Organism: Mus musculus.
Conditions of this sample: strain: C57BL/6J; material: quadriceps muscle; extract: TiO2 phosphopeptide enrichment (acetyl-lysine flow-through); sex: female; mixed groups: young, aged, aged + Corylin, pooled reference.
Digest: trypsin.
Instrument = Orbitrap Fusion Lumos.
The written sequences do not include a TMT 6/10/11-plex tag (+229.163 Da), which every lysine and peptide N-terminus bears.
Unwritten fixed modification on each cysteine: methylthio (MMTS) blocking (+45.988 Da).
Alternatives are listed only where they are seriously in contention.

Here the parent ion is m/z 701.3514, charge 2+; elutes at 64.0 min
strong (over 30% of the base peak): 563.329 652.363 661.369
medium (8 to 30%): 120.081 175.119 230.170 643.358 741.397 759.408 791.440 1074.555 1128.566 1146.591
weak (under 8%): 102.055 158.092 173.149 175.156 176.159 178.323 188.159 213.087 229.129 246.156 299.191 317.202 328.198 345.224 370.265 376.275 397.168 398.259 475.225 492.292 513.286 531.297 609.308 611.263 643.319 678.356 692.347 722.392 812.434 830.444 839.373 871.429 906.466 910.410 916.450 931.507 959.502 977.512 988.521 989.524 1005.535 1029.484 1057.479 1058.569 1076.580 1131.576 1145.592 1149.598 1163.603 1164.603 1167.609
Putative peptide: S(+79.97)VDLDAFVAR (almost certain)
Elemental formula: C56[13C]4H98N14[15N]O21P | Precursor error: -1.5 ppm | Protein's organism: Mus musculus | Observed mass: 1400.688 Da | Residues whose order the peaks leave open: none
Fragment annotation:
y1 +R 175.119
y2 +A 246.156
y3 +V 345.224
y4 +F 492.292
y5 +A 563.329
y6 +D 678.356
y7 +L 791.440
y8 +D 906.466
y9 +V 1005.535
b1 +S(+79.97) 397.168
b3 +VD 611.263
b5 +LD 839.373
b6 +A 910.410
b7 +F 1057.479
y1-NH3 158.092
y2-NH3 229.129
y3-NH3 328.198
b2-H3PO4 398.259
b3-H3PO4 513.286
b5-H3PO4 741.397
b6-H3PO4 812.434
b7-H3PO4 959.502
b8-H3PO4 1058.569
a7 1029.484
prec-H3PO4++ 652.363
prec-H2O++ 692.347
F immonium 120.081
whole tag 230.170